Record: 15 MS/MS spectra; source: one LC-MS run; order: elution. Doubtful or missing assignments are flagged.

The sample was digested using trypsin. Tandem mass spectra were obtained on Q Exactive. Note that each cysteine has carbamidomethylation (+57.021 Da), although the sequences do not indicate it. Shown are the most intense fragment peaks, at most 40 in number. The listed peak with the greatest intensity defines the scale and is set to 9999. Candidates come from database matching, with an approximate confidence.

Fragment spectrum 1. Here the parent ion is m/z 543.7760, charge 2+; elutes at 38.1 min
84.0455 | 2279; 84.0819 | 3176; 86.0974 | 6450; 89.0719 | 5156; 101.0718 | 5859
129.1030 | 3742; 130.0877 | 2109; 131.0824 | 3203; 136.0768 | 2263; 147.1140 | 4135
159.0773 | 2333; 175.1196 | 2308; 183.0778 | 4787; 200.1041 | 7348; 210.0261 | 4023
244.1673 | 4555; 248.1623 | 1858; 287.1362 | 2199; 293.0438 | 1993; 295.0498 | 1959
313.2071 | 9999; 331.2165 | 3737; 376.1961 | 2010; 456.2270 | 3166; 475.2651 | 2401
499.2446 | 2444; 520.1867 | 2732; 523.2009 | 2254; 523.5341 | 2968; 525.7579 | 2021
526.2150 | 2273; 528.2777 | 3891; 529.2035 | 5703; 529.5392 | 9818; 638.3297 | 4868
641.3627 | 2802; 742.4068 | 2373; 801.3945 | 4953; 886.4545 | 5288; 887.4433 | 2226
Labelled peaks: 147.1140 -> y1 | 248.1623 -> y2 | 886.4545 -> y8 | 200.1041 -> b2 | 129.1030 -> y1-H2O | 130.0877 -> y1-NH3 | 499.2446 -> y9-NH3++ | 183.0778 -> b2-NH3 | 84.0455 -> imm(Q-NH3) | 84.0819 -> imm(K-NH3) | 86.0974 -> imm(L/I) | 101.0718 -> imm(Q)
Peptide matches:
#1 AQADMHALTK via the M+1 peak (weak)

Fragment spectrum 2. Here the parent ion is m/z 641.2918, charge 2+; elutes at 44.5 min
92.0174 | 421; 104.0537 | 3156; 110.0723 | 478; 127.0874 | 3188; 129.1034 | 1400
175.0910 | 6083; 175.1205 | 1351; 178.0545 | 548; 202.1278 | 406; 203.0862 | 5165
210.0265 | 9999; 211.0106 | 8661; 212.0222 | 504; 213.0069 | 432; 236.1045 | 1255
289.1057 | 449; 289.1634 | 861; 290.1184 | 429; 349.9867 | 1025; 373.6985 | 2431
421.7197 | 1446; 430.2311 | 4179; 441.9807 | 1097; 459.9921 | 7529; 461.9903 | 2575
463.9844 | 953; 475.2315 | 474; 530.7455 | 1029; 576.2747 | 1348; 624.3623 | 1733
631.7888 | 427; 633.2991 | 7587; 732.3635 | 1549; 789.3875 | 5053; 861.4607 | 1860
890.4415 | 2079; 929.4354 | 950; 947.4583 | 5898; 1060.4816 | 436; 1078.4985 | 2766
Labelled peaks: 175.1205 -> y1 | 289.1634 -> y2 | 475.2315 -> y4 | 576.2747 -> y5 | 633.2991 -> y6 | 732.3635 -> y7 | 789.3875 -> y8 | 890.4415 -> y9 | 947.4583 -> y10 | 1078.4985 -> y11 | 203.0862 -> b2 | 929.4354 -> y10-H2O | 1060.4816 -> y11-H2O | 530.7455 -> y11-H2O++ | 175.0910 -> a2 | 631.7888 -> precursor-H2O++ | 290.1184 -> internal MGT | 104.0537 -> imm(M)
Peptide matches:
#1 AMMGTGVGTGENR via the M+1 peak (very strong)
Calculated mass: 1279.5649 Da | Matched intensity: 47% | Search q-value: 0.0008

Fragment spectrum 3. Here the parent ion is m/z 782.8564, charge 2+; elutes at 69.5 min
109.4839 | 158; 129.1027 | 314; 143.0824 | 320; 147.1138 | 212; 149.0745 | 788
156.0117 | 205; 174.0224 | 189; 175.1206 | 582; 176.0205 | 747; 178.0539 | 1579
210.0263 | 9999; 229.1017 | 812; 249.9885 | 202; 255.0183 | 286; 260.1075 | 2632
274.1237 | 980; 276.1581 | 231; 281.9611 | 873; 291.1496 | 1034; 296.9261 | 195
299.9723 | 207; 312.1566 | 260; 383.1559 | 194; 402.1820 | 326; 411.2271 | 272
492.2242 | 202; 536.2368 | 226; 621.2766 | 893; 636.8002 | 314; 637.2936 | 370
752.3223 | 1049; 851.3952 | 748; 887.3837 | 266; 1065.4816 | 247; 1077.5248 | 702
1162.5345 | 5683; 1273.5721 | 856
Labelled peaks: 147.1138 -> y1 | 276.1581 -> y2 | 621.2766 -> y5 | 752.3223 -> y6 | 851.3952 -> y7 | 1065.4816 -> y9 | 1162.5345 -> y10 | 143.0824 -> b2 | 274.1237 -> b3 | 402.1820 -> b4 | 129.1027 -> y1-H2O | 1273.5721 -> y11-NH3 | 636.8002 -> y11-H2O++ | 637.2936 -> y11-NH3++ | 312.1566 -> internal PDV | 411.2271 -> internal PDVV
Peptide matches:
#1 AAMQPDVVMTEDEK via the M+1 peak (very strong)
Calculated mass: 1562.6956 Da | Matched intensity: 37% | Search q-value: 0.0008

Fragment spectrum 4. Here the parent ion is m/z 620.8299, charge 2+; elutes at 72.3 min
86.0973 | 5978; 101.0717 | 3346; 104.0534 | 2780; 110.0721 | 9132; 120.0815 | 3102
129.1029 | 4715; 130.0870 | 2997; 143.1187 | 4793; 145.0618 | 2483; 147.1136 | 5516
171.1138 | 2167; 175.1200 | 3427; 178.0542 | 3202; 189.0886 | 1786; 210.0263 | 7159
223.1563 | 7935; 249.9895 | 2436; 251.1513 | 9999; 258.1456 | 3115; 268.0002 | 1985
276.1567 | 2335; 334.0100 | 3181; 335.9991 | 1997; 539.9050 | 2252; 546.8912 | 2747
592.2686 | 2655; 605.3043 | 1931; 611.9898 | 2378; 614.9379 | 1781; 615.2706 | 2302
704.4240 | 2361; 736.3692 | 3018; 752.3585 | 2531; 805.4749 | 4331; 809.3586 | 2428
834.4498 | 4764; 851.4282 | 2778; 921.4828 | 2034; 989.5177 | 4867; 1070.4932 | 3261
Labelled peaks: 147.1136 -> y1 | 276.1567 -> y2 | 989.5177 -> y9 | 251.1513 -> b2 | 752.3585 -> b7 | 851.4282 -> b8 | 129.1029 -> y1-H2O | 130.0870 -> y1-NH3 | 258.1456 -> y2-H2O | 223.1563 -> a2 | 86.0973 -> imm(L/I) | 110.0721 -> imm(H)
Peptide matches:
#1 HLTVDADVIEK via the M+1 peak (strong)
Calculated mass: 1238.6507 Da | Matched intensity: 43% | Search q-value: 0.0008

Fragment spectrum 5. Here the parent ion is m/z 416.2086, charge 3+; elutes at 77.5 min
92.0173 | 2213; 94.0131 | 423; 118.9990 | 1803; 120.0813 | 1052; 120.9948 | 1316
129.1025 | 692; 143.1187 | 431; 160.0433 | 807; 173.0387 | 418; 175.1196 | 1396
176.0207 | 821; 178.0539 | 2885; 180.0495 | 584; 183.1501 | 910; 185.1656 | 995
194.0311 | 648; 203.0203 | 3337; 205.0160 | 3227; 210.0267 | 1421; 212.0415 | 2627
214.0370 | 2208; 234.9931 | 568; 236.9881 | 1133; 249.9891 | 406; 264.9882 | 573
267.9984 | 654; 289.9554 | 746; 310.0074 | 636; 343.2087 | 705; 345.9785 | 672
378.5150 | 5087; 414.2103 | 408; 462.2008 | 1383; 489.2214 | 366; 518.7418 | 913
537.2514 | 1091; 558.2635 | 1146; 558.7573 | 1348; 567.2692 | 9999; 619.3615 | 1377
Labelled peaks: 175.1196 -> y1 | 462.2008 -> y7++ | 518.7418 -> y8++ | 567.2692 -> y9++ | 378.5150 -> y9+++ | 414.2103 -> y3-H2O | 558.2635 -> y9-H2O++ | 558.7573 -> y9-NH3++ | 183.1501 -> a2
Peptide matches:
#1 IPLPELNEQR, carrying a calcium ion in place of two protons (+37.947 Da) at an undetermined site (weak)

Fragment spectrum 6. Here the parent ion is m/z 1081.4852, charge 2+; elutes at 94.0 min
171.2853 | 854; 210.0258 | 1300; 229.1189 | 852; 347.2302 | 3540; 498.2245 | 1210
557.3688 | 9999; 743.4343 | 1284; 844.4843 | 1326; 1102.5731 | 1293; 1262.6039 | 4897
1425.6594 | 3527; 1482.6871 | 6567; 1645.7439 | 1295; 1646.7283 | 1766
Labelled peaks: 347.2302 -> y3 | 557.3688 -> y5 | 743.4343 -> y7 | 844.4843 -> y8 | 1102.5731 -> y10 | 1262.6039 -> y11 | 1425.6594 -> y12 | 1482.6871 -> y13 | 1645.7439 -> y14 | 229.1189 -> b2 | 498.2245 -> b5-H2O
Peptide matches:
#1 IDEGTYGYCEETGEPISLK via the M+1 peak (very strong)
Calculated mass: 2159.9569 Da | Matched intensity: 90% | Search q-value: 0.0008

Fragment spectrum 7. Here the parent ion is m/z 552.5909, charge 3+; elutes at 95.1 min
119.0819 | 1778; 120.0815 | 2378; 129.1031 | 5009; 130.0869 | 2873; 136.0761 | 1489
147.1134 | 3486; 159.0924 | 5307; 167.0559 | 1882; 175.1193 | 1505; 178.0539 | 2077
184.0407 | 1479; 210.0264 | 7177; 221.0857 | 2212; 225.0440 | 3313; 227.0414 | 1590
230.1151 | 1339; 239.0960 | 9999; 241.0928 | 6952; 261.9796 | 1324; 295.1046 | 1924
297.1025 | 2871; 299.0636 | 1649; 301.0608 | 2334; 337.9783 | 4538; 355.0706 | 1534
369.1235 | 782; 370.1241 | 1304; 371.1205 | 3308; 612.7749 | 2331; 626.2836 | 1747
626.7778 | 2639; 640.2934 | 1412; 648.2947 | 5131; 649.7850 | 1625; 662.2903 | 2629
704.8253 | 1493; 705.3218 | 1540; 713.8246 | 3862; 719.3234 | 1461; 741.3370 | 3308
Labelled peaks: no ion series assigned
Peptide matches: no confident match

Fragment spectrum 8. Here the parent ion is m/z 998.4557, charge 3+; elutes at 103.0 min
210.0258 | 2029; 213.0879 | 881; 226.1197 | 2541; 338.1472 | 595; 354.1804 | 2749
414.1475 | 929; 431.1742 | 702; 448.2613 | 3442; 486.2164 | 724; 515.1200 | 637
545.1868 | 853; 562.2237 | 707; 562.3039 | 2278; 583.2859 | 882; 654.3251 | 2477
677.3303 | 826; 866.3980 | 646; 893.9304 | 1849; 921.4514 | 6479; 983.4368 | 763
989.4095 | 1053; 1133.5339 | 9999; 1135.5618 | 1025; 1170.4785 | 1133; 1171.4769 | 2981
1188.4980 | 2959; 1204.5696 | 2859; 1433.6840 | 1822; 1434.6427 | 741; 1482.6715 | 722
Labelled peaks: 448.2613 -> y4 | 562.3039 -> y5 | 677.3303 -> y6 | 921.4514 -> y8 | 1133.5339 -> y10 | 1204.5696 -> y11 | 1433.6840 -> y13 | 431.1742 -> b5 | 989.4095 -> b11 | 1188.4980 -> b13 | 414.1475 -> b5-NH3 | 545.1868 -> b6-NH3 | 1170.4785 -> b13-H2O | 1171.4769 -> b13-NH3 | 213.0879 -> internal PD
Peptide matches:
#1 QGGGMMGGGQQQAP[Oxidation]QQTQAPDPFDNPFGK via the M+3 peak (moderate)
#2 QGGGMM[Oxidation]GGGQQQAPQQTQAPDPFDNPFGK via the M+3 peak (very weak)

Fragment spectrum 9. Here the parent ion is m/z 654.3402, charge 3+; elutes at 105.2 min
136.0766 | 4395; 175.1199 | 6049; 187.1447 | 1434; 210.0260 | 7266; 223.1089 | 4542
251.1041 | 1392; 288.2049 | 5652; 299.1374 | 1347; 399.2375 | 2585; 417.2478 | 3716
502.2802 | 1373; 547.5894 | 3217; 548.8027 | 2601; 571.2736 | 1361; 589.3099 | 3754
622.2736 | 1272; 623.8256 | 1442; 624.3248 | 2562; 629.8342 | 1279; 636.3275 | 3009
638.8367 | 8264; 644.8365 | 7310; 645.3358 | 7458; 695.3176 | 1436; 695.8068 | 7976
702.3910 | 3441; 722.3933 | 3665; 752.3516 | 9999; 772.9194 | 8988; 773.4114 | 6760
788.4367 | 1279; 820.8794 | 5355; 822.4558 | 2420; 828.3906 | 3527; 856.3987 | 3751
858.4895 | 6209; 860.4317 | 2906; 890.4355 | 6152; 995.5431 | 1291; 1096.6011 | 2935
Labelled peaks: 175.1199 -> y1 | 502.2802 -> y6 | 589.3099 -> y7 | 702.3910 -> y8 | 858.4895 -> y10 | 995.5431 -> y11 | 1096.6011 -> y12 | 548.8027 -> y12++ | 722.3933 -> y15++ | 772.9194 -> y16++ | 822.4558 -> y17++ | 629.8342 -> b13++ | 299.1374 -> b4-H2O | 136.0766 -> imm(Y)
Peptide matches:
#1 GATSVTAYITHGVLSGGAAAR via the M+1 peak (strong)
Calculated mass: 1959.0174 Da | Matched intensity: 31% | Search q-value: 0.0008

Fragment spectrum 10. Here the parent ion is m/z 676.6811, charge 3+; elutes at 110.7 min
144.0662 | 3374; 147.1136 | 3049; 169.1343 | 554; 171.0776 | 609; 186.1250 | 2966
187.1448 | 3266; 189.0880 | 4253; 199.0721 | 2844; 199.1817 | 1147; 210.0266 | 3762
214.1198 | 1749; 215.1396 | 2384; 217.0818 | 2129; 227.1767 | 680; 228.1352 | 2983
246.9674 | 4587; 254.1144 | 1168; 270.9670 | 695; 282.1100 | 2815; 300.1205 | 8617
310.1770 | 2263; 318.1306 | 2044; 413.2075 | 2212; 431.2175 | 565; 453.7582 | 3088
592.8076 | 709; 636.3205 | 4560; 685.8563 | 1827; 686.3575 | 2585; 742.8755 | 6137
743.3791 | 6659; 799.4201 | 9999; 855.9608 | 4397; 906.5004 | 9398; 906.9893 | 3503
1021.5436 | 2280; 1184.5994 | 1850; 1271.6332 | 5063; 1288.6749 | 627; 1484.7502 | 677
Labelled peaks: 147.1136 -> y1 | 310.1770 -> y2 | 906.5004 -> y7 | 453.7582 -> y7++ | 1021.5436 -> y8 | 1184.5994 -> y9 | 592.8076 -> y9++ | 1271.6332 -> y10 | 636.3205 -> y10++ | 685.8563 -> y11++ | 1484.7502 -> y12 | 742.8755 -> y12++ | 799.4201 -> y13++ | 855.9608 -> y14++ | 217.0818 -> b2 | 318.1306 -> b3 | 431.2175 -> b4 | 199.0721 -> b2-H2O | 300.1205 -> b3-H2O | 413.2075 -> b4-H2O | 189.0880 -> a2 | 186.1250 -> internal NV-CO | 187.1448 -> internal TI-CO | 199.1817 -> internal IL-CO | 214.1198 -> internal NV | 215.1396 -> internal TI | 227.1767 -> internal IL | 228.1352 -> internal LN | 686.3575 -> y11++ M+1 | 743.3791 -> y12++ M+1
Peptide matches:
#1 DTTILNVSYDPTRELYK (weak)
#2 DTTLLNVSYDPTRELYK (weak)

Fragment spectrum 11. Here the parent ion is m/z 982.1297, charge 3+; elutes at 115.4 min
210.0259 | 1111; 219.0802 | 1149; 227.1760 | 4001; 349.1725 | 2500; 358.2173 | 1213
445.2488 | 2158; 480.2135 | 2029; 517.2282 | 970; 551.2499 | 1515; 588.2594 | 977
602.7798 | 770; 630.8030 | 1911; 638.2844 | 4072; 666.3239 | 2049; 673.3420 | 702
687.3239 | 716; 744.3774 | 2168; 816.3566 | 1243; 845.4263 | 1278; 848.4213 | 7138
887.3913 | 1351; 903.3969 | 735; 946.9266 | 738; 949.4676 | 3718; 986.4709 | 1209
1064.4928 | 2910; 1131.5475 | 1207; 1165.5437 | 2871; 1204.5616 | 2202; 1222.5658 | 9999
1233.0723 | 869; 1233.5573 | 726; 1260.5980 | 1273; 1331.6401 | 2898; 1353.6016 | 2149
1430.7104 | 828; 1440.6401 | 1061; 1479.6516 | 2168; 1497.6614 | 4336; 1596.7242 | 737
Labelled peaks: 349.1725 -> y3 | 480.2135 -> y4 | 551.2499 -> y5 | 638.2844 -> y6 | 848.4213 -> y8 | 949.4676 -> y9 | 1064.4928 -> y10 | 1165.5437 -> y11 | 1222.5658 -> y12 | 227.1760 -> b2 | 358.2173 -> b3 | 445.2488 -> b4 | 673.3420 -> b6 | 744.3774 -> b7 | 845.4263 -> b8 | 1131.5475 -> b11 | 1260.5980 -> b12 | 1331.6401 -> b13 | 1430.7104 -> b14 | 1204.5616 -> y12-H2O | 602.7798 -> y12-H2O++ | 219.0802 -> internal MS
Peptide matches:
#1 LLMSPMATTGQEAVGSM[Oxidation]GTDTPISAMSDK via the M+1 peak (strong)
Calculated mass: 2942.3381 Da | Matched intensity: 70% | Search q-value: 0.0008

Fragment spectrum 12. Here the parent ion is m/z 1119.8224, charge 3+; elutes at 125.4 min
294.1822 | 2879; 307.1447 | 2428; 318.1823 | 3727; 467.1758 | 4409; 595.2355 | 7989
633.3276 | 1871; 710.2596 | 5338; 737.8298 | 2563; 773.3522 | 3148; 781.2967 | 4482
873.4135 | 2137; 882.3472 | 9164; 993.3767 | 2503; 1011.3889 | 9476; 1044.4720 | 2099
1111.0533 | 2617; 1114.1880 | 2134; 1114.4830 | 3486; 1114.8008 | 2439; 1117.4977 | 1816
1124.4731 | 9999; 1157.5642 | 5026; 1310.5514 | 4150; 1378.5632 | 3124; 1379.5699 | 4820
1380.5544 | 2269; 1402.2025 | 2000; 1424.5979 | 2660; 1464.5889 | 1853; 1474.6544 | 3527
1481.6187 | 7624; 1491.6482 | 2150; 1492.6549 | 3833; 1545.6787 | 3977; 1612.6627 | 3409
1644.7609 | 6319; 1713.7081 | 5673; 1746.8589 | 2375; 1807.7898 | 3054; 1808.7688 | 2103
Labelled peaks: 307.1447 -> y2 | 467.1758 -> y3 | 595.2355 -> y5 | 710.2596 -> y6 | 781.2967 -> y7 | 882.3472 -> y8 | 1011.3889 -> y9 | 1124.4731 -> y10 | 1310.5514 -> y11 | 1424.5979 -> y12 | 1481.6187 -> y13 | 1612.6627 -> y14 | 1713.7081 -> y15 | 1157.5642 -> b11 | 1474.6544 -> b14 | 737.8298 -> b14++ | 1545.6787 -> b15 | 773.3522 -> b15++ | 1644.7609 -> b16 | 873.4135 -> b17++ | 1117.4977 -> b21++ | 993.3767 -> y9-H2O | 1464.5889 -> y13-NH3
Peptide matches:
#1 LDMAN[Deamidated]GRLDAVSDDAVTMGNWLETADGACCK (strong)
Calculated mass: 3356.4418 Da | Matched intensity: 70% | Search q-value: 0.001

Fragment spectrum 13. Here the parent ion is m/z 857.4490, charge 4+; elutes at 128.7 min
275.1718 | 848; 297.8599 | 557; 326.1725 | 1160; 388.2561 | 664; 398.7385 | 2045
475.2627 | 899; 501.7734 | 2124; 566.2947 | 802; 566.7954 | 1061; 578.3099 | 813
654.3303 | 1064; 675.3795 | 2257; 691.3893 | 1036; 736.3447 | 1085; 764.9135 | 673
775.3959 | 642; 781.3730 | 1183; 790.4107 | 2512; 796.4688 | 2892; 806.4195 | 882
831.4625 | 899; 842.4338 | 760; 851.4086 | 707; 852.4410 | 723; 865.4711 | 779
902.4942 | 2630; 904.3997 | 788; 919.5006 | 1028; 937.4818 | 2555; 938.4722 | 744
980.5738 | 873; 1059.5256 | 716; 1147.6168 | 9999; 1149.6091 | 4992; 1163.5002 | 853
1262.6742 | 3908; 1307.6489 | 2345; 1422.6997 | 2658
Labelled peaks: 275.1718 -> y3 | 388.2561 -> y4 | 831.4625 -> y8 | 902.4942 -> y9 | 796.4688 -> b8 | 398.7385 -> b8++
Peptide matches:
#1 ARDAGILVIALDTPLEPADSADATFATDNLLAGK via the M+1 peak (weak)

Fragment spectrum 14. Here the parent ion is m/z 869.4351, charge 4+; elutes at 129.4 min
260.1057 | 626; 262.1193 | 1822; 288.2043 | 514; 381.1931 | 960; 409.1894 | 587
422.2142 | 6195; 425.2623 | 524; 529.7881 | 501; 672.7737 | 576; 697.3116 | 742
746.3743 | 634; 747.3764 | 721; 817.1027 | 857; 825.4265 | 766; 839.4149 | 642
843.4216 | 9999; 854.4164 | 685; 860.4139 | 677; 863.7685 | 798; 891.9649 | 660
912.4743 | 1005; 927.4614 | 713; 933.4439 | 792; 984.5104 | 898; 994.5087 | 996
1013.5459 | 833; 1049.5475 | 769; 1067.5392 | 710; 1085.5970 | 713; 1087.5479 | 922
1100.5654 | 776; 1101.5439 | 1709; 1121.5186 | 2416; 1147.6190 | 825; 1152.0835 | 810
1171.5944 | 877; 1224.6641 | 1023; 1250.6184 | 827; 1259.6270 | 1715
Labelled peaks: 746.3743 -> y7 | 843.4216 -> y8 | 422.2142 -> y8++ | 1013.5459 -> y10 | 1100.5654 -> y11 | 1171.5944 -> y12 | 262.1193 -> b3 | 409.1894 -> b4 | 1087.5479 -> b21++ | 1152.0835 -> b22++ | 1259.6270 -> b25++ | 825.4265 -> y8-H2O | 1250.6184 -> b25-H2O++ | 381.1931 -> a4 | 747.3764 -> y7 M+1
Peptide matches:
#1 GFGFITPDDGAKDVFVHISAVQ[Deamidated]ASGLPGLEDGQK via the M+1 peak (strong)
Calculated mass: 3472.7151 Da | Matched intensity: 58%

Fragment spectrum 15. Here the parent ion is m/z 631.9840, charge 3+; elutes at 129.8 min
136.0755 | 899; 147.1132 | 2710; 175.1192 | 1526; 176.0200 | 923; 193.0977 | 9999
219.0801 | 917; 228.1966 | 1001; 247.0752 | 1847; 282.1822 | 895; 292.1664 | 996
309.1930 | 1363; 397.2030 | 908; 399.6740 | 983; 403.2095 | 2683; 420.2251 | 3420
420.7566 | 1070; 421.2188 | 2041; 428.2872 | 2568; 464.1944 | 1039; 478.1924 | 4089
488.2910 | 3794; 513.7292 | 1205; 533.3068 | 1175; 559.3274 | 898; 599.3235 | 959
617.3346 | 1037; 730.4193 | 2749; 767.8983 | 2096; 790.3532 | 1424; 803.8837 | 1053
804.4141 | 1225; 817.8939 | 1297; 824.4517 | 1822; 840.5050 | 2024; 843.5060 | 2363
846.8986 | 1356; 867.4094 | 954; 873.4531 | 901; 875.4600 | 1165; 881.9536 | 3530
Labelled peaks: 147.1132 -> y1 | 428.2872 -> y4 | 559.3274 -> y5 | 840.5050 -> y8 | 420.7566 -> y8++ | 767.8983 -> y14++ | 881.9536 -> y16++ | 247.0752 -> b2 | 219.0801 -> a2 | 282.1822 -> internal PAI
Peptide matches:
#1 MDLSDLIEVPAIMPALK with a calcium ion in place of two protons (+37.947 Da); the site is not settled (weak)